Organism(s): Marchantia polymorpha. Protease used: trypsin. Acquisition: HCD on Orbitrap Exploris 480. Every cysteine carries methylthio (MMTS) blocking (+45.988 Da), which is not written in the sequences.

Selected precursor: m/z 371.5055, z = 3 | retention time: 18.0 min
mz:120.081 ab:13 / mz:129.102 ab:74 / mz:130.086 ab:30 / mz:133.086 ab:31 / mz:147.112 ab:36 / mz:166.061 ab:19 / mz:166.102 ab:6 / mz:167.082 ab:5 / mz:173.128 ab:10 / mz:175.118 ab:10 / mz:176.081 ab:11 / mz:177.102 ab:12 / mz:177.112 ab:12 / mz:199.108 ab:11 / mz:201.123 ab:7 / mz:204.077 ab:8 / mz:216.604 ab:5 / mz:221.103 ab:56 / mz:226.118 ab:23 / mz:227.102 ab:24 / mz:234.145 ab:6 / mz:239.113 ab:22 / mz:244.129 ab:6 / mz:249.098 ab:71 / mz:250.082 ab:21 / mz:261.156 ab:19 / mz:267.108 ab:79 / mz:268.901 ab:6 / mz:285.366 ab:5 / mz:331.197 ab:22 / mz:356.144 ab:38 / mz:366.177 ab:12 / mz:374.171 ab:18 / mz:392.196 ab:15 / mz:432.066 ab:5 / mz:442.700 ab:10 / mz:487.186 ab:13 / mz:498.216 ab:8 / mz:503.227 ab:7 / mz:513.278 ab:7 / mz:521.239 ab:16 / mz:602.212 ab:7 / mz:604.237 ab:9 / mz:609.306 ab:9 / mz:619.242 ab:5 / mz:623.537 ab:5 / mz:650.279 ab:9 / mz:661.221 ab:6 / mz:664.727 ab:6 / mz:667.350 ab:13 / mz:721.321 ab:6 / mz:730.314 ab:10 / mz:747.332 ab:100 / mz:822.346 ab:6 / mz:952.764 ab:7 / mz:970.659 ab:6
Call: VEHPEEMNK
Estimated confidence: 0.99
PTMs: none
Formula: C46H73N13O17S
Backbone bonds with an ion: 7 of 8
Specificity: one end was not made by the enzyme
Residues whose order the peaks leave open: V1-E2
Fragment ions:
* 147.112 = y1
* 261.156 = y2
* 392.196 = y3
* 521.239 = y4
* 650.279 = y5
* 747.332 = y6
* 374.171 = y6^2+
* 442.700 = y7^2+
* 366.177 = b3
* 721.321 = b6
* 129.102 = y1-H2O
* 130.086 = y1-NH3
* 244.129 = y2-NH3
* 503.227 = y4-H2O
* 498.216 = y8-H2O^2+
* 201.123 = a2
* 356.144 = internal-PEE
* 487.186 = internal-PEEM